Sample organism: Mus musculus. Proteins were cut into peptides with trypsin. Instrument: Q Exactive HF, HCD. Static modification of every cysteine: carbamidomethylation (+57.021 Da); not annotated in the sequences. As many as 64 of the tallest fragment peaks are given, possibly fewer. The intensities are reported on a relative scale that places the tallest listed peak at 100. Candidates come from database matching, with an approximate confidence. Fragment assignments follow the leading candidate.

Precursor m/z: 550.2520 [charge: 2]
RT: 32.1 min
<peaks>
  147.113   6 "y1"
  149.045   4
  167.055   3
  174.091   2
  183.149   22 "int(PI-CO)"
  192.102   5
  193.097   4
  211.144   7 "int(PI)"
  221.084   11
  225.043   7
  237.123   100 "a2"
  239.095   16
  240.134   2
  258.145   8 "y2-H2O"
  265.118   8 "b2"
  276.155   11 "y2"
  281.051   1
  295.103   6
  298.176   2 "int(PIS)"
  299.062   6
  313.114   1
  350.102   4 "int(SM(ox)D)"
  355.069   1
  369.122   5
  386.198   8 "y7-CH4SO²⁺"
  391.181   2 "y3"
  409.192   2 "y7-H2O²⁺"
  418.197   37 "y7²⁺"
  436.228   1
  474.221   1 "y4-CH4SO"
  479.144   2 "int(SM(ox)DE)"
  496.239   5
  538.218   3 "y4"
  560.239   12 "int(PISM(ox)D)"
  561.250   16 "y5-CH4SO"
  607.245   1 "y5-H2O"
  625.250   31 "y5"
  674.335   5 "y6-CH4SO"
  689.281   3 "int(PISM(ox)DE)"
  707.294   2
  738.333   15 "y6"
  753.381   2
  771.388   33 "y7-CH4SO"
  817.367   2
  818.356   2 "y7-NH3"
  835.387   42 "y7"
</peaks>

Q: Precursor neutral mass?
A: The m/z less the proton mass (1.00728), all multiplied by 2, is 1098.489 Da.

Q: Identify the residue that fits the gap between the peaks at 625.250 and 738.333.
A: That is a gap of 113.083, so it matches leucine or isoleucine (L/I) (residue mass 113.084).

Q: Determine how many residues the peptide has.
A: 9 residues long.

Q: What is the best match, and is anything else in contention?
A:
1. TYPISM(ox)DEK (prob. 0.99)

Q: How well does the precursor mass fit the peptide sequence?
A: The theoretical value, m/z 550.2524, yields a relative error of -0.8 ppm.

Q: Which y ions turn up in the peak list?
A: y1, y2, y3, y4, y5, y6 and y7.

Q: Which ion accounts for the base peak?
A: m/z 237.123 is due to a2, that is, the first 2 residues (TY), charge 1+, minus CO.

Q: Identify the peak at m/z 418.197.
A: It is y7²⁺ at m/z 418.197: the last 7 residues (PISMDEK), charge 2+.